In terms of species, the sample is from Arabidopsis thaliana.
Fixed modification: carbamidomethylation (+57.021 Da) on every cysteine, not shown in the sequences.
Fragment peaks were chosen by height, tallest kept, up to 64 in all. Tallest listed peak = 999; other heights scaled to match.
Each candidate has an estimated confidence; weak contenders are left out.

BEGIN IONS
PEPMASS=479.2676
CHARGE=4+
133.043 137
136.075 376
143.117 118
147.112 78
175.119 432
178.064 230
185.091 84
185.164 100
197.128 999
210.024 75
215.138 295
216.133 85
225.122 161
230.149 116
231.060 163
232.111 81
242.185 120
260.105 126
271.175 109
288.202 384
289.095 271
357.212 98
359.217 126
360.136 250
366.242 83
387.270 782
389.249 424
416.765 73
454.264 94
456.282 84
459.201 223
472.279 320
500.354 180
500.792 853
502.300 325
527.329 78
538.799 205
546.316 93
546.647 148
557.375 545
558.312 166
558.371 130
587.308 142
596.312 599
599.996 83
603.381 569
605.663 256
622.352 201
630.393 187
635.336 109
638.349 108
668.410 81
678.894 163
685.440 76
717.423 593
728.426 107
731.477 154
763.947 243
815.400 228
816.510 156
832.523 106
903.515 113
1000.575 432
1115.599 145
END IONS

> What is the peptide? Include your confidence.
VCQAVLKDPSVSKDVLR
Conf.: 0.99
Lower-ranked matches: -

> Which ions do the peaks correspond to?
133.043  imm. C(cam)
175.119  y1
185.091  internal-PS
216.133  internal-SK
232.111  a2
242.185  internal-LK
260.105  b2
271.175  y2-NH3
288.202  y2
289.095  internal-CQ
357.212  internal-LKD
359.217  y6^2+
360.136  internal-CQA
387.270  y3
454.264  internal-LKDP
456.282  internal-VLKD
459.201  b4
500.792  y9^2+
502.300  y4
605.663  y16^3+
622.352  y11^2+
630.393  y5
678.894  y12^2+
717.423  y6
728.426  y13^2+
763.947  y14^2+
903.515  y8
1000.575  y9
1115.599  y10

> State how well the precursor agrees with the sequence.
The computed m/z is 479.2674; the error is therefore +0.4 ppm.

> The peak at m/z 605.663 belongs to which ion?
Assignment for m/z 605.663: y16^3+, i.e. the last 16 residues (CQAVLKDPSVSKDVLR), charge 3+.